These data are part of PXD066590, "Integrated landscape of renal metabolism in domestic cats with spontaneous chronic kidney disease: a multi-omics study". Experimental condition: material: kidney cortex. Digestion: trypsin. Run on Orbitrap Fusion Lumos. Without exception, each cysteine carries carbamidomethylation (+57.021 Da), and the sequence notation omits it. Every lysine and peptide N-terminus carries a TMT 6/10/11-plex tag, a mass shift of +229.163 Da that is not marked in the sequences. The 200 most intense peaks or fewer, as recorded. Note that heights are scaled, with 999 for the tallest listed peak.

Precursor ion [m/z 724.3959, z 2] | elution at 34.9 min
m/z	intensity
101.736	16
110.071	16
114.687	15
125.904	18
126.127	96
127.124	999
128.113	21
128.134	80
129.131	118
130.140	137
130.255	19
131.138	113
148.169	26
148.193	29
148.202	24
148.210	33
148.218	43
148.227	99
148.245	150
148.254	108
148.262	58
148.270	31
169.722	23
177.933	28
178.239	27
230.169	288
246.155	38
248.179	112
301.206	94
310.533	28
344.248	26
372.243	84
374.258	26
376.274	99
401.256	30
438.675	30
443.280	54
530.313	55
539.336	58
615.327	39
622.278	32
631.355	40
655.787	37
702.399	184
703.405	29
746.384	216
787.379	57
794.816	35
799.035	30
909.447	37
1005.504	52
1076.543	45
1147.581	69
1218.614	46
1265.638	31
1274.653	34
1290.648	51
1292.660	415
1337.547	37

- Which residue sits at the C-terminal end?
  K = lysine.

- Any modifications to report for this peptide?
  Modifications to report: none.

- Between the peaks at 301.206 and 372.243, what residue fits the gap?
  With a residue mass of 71.037, alanine (A) matches the gap of 71.037.

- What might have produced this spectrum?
  AAASTDYYK (confidence 0.99)

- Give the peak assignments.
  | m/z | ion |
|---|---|
| 126.13 | tag reporter |
| 127.12 | tag reporter |
| 128.13 | tag reporter |
| 129.13 | tag reporter |
| 130.14 | tag reporter |
| 131.14 | tag reporter |
| 230.17 | intact tag |
| 301.21 | b1 |
| 344.25 | a2 |
| 372.24 | b2 |
| 376.27 | y1 |
| 443.28 | b3 |
| 530.31 | b4 |
| 539.34 | y2 |
| 631.36 | b5 |
| 702.40 | y3 |
| 703.41 | y3 iso1 |
| 746.38 | b6 |
| 909.45 | b7 |
| 1005.50 | y6 |
| 1076.54 | y7 |
| 1147.58 | y8 |

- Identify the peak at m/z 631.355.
  The peak at m/z 631.355 comes from b5, that is, the first 5 residues (AAAST), charge 1+.

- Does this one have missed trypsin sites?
  No missed sites.

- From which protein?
  Pyruvate dehydrogenase E1 component subunit alpha (PDHA1, A0ABI7VXN4), residues 243 to 251.

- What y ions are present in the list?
  y1, y2, y3, y6, y7 and y8.